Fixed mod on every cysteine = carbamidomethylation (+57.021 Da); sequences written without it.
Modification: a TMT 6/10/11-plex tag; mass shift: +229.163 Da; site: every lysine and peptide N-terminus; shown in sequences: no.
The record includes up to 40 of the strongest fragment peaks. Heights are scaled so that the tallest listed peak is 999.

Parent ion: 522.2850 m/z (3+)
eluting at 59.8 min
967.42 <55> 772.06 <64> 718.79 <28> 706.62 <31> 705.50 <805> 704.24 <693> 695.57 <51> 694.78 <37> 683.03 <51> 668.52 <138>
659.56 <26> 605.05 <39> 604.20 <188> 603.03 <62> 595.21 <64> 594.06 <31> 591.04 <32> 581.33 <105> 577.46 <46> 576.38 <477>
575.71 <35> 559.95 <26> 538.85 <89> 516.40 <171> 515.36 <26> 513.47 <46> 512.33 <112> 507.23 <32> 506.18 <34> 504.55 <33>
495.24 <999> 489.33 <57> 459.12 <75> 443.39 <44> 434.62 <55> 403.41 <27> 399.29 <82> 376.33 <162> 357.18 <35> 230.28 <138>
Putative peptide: MSQYLDSLK and a sodium ion in place of a proton (+21.982 Da), position not fixed by the fragments, fairly high, 90%
Annotation: y6 2+ or b6 2+ 495.24, y3 or b3 576.38, parent-H2O 3+ 516.40, y1 376.33, b7 2+ 538.85, y8 2+ 603.03, y2 489.33, y4 2+ 357.18

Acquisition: The study covers Homo sapiens and Mus musculus. Recorded for this sample: material: sorted blood reticulocytes; method: TMT multiplexed, SPS-MS3 with FAIMS; fraction: BPRP fraction 01. The sample was digested using trypsin. Fragmented by CID. The fragment scans are low resolution (about ±0.5 m/z).